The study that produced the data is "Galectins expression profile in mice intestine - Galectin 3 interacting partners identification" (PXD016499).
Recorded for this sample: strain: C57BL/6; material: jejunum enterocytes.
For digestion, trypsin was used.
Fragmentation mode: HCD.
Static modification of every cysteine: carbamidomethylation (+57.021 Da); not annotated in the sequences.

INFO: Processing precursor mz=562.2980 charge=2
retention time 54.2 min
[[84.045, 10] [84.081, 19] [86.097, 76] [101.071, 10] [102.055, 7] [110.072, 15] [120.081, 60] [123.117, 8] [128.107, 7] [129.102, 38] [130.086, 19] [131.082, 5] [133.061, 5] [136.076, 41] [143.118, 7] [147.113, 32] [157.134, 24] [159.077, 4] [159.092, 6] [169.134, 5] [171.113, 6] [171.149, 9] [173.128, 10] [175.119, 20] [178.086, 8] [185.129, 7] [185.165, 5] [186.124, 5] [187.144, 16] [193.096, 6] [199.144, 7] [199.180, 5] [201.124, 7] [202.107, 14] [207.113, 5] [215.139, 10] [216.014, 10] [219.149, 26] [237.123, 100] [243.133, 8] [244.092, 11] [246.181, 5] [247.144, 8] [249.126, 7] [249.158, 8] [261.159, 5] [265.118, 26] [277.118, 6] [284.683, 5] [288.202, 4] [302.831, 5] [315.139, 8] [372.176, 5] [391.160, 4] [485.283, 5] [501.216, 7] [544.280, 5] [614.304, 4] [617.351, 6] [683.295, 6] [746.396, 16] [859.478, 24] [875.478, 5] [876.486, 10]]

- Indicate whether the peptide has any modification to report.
  No modification to report.

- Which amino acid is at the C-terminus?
  Lysine (K).

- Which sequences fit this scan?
  TYLEEELVK, 99%

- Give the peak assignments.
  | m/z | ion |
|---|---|
| 147.113 | y1 |
| 246.181 | y2 |
| 617.351 | y5 |
| 746.396 | y6 |
| 859.478 | y7 |
| 265.118 | b2 |
| 129.102 | y1-H2O |
| 130.086 | y1-NH3 |
| 237.123 | a2 |
| 372.176 | internal LEE |
| 501.216 | internal LEEE |
| 84.045 | Imm-E-H2O |
| 84.081 | Imm-K-NH3 |
| 86.097 | Imm-L/I |
| 102.055 | Imm-E |
| 136.076 | Imm-Y |

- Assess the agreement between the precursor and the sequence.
  Calculation gives m/z 562.2977, hence an error of +0.5 ppm.

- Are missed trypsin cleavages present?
  No, none.